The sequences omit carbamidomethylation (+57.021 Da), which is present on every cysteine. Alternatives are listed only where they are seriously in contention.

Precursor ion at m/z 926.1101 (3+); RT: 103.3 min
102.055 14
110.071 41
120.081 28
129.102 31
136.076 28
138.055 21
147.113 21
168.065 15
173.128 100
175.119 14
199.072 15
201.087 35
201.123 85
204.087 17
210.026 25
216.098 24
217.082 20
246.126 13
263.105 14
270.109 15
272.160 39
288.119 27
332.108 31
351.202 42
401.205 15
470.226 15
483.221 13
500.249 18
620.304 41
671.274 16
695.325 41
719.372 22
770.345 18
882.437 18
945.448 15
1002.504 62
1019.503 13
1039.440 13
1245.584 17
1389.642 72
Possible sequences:
- SLAESEASLGNTNIPASDHYVGPN(+0.98)GFK - 90%
Monoisotopic mass: 2775.2988 Da | Bond coverage: 11 of 26
Matched peaks:
102.06,Imm-E
110.07,Imm-H
120.08,Imm-F
129.10,y1-H2O+
136.08,Imm-Y
147.11,y1+
173.13,a2+
199.07,int ES-H2O
201.09,int AE
201.12,b2+
216.10,int NT
217.08,int ES
270.11,int GPN(+0.98)
272.16,b3+
288.12,int AES
351.20,y3+
401.21,b4+
470.23,b5-H2O+
620.30,y6+
671.27,int PASDHY
695.33,y13++
719.37,y7+
882.44,y8+
945.45,b10+
1019.50,y9+
1389.64,y13+

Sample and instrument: Derived from Homo sapiens. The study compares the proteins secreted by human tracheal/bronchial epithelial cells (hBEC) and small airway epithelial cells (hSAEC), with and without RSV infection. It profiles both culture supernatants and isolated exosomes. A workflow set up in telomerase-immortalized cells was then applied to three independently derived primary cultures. Peptides were fragmented with HCD.